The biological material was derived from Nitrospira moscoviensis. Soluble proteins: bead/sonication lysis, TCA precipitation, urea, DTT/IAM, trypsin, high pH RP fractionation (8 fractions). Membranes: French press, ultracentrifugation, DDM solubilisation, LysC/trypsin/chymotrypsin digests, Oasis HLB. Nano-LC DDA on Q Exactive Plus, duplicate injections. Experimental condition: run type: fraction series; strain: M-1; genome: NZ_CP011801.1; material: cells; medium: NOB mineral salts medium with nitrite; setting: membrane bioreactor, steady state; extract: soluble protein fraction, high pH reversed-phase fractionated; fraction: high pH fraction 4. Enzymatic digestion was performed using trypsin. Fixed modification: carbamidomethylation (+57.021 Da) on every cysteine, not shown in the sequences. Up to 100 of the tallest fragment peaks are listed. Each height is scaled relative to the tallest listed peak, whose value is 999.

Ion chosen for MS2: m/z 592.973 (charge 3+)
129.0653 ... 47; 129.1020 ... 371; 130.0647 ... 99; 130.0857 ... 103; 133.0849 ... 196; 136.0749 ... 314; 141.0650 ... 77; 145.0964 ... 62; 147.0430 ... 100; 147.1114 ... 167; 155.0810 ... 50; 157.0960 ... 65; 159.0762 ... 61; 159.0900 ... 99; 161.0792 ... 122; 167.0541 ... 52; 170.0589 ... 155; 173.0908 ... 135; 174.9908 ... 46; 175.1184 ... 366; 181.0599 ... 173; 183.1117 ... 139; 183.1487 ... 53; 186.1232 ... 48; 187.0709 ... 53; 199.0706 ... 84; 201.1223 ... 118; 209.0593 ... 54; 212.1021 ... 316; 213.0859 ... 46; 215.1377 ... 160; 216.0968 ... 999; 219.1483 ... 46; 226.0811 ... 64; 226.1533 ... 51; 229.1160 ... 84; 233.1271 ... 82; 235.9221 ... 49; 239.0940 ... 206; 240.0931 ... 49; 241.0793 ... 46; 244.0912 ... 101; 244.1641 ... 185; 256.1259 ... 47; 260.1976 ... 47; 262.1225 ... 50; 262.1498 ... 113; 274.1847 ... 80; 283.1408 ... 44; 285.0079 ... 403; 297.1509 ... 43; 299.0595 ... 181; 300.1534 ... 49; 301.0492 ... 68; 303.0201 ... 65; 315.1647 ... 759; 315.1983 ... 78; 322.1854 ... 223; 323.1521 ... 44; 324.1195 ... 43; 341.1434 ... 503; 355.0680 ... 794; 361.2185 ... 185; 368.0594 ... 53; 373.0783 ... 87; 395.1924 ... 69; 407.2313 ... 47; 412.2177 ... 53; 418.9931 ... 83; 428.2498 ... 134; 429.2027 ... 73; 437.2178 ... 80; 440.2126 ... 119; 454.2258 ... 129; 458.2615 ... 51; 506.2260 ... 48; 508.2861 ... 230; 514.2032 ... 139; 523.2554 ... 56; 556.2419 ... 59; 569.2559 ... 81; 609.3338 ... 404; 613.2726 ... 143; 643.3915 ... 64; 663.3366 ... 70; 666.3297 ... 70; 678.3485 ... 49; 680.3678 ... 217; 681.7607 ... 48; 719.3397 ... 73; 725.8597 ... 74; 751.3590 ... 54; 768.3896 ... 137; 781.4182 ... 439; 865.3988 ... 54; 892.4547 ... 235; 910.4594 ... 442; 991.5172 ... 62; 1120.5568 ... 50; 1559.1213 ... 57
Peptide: SQVLPNEVETATFVSR
Match confidence: 99%
PTMs: none
Molecular formula: C77H125N21O27
Calculated mass: 1775.9054 Da
Share of listed intensity explained: 42%
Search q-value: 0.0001
Source protein: Inosine-5'-monophosphate dehydrogenase (guaB, A0A0K2G9X3)
Residues: 22-37
Species: Nitrospira moscoviensis
Residues whose order the peaks leave open: S1-Q2, P5-E7
Peak assignments:
175.1184,y(1)
262.1498,y(2)
361.2185,y(3)
508.2861,y(4)
609.3338,y(5)
680.3678,y(6)
781.4182,y(7)
910.4594,y(8)
216.0968,b(2)
315.1647,b(3)
428.2498,b(4)
768.3896,b(7)
892.4547,y(8)-H2O
991.5172,y(9)-H2O
1120.5568,y(10)-H2O
666.3297,y(12)-H2O 2+
199.0706,b(2)-NH3
297.1509,b(3)-H2O
751.3590,b(7)-NH3
341.1434,int PNE
440.2126,int PNEV
454.2258,int LPNE
569.2559,int PNEVE